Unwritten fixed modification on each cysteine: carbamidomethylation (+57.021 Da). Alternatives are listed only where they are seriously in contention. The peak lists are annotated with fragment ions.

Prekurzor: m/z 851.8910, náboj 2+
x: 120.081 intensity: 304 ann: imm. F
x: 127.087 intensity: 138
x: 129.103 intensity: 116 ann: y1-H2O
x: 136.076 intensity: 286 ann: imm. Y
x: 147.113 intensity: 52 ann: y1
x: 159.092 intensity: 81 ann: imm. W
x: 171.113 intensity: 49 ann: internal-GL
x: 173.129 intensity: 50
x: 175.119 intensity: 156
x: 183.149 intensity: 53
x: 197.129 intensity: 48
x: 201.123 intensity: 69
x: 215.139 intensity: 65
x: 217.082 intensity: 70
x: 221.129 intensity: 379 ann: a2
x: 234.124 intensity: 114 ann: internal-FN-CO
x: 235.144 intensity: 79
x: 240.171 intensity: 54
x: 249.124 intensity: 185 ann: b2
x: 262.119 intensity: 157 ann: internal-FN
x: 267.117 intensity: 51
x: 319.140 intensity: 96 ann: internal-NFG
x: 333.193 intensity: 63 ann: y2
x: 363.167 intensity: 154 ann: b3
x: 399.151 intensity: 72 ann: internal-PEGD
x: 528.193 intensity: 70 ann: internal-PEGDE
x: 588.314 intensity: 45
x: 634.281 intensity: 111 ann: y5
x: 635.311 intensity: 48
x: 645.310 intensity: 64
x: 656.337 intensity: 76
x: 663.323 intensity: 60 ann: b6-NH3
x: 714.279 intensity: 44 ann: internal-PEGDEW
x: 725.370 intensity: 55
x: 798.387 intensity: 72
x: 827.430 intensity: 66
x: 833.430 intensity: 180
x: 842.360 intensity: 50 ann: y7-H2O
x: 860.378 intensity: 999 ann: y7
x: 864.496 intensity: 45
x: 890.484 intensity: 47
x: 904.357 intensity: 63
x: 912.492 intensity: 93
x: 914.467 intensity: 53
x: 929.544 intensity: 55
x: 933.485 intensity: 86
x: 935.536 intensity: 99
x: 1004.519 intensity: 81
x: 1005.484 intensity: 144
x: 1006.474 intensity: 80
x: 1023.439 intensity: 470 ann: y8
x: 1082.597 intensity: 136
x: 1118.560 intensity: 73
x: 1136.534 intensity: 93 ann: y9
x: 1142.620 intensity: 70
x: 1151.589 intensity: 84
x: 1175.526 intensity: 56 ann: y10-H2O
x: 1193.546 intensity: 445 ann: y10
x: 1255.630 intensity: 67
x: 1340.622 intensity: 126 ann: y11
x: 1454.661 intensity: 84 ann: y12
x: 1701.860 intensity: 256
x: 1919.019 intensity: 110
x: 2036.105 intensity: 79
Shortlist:
- TFNFGLYPEGDEWK [0.99]
Formula: C81H107N17O24; Precursor error: -0.0 ppm; Explained intensity: 60%; Protein match: Maltose/maltodextrin transport system permease protein (malF, A0A7H8UAK0); Protein's organism: Enterobacter cloacae; Measured neutral mass: 1701.767 Da; Residues whose order the peaks leave open: T1-F2, P8-E9, G10-E12

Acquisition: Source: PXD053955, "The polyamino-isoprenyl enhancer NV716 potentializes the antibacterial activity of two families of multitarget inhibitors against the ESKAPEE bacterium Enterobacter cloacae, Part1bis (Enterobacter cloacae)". Source species: Enterobacter cloacae. Sample details: strain: ATCC 23355; material: cell lysate; extract: streptavidin enrichment of click-labelled proteins. Proteins were proteolysed with trypsin. Acquisition instrument: Q Exactive Plus. Fragment peaks have been charge-reduced to 1+ wherever their charge could be determined.